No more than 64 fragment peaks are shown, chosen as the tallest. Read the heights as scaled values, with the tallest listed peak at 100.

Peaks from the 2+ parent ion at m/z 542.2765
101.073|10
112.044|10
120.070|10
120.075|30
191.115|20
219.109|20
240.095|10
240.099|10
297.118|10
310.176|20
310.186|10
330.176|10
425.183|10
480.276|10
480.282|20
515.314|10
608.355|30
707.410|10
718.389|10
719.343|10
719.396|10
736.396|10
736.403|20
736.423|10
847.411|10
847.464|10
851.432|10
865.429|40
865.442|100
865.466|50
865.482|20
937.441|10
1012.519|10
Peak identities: 310.18 [y(2) +YK] | 480.28 [y(4) +GL] | 736.40 [y(6) +QQ] | 865.44 [y(7) +E] | 937.44 [b(8)]
Assignment: AFEQQGLYK (prob. 0.99)
Mods: none
Protein: PB1 domain-containing protein (CHLRE_10g430501v5, A0A2K3D9U2)
Position in protein: 109-117
Taxon: Chlamydomonas reinhardtii
Residues the ladder does not order: A1-F2, G6-L7

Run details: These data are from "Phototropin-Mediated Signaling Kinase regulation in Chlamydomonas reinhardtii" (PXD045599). Sample origin: Chlamydomonas reinhardtii. Digestion: trypsin. Instrument: TripleTOF 5600.